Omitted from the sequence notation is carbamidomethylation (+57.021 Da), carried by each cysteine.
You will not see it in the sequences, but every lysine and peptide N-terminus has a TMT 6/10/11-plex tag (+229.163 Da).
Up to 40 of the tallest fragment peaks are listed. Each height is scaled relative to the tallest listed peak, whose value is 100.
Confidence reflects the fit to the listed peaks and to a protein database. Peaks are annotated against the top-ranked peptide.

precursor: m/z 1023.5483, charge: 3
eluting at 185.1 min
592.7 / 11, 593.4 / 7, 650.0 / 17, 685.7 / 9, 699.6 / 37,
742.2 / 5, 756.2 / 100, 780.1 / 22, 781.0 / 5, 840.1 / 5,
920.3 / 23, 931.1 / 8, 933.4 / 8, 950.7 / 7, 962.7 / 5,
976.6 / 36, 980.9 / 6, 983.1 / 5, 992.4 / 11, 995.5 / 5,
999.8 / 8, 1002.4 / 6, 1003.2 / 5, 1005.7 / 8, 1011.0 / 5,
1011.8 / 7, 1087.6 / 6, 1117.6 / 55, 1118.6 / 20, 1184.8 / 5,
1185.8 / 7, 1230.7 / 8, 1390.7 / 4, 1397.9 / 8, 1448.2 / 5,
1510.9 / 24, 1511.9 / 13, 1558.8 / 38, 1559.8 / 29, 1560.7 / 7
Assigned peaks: 933.4 [y8]; 1117.6 [y10]; 1230.7 [y11]; 1390.7 [y12]; 1558.8 [y14]; 780.1 [y14 2+]; 1184.8 [b9]; 592.7 [b9 2+]; 650.0 [b10 2+]; 1397.9 [b11]; 699.6 [b11 2+]; 1510.9 [b12]; 756.2 [b12 2+]; 840.1 [b14 2+]; 920.3 [b15 2+]; 976.6 [b16 2+]; 1002.4 [y9-H2O]; 950.7 [b7-H2O]; 1118.6 [y10 iso1]; 1511.9 [b12 iso1]; 1559.8 [y14 iso1]
Peptide matches:
* LSRPATITDNVIPACLPSPNYVVADR | high
Precursor error: -3.2 ppm
Bond coverage: 8 of 25
Protein match: Plasminogen (Plg, Q01177)
Residues: 673-698
Neutral mass: 3067.623 Da
Order not fixed by the main ion series: L1-D9, P13-A14, P17-S18, P19-R26

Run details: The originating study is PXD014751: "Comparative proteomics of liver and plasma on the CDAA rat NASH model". Sample source (organism): Rattus norvegicus. Recorded for this sample: strain: Han Wistar (RjHan:WI); time: 12 weeks on diet; diet: CDAA and CSAA animals mixed in one TMT plex. The proteins were cleaved with trypsin. Note that the data were acquired on Orbitrap Fusion Lumos with CID fragmentation. Fragments were measured at unit resolution, so match them within 0.5 m/z.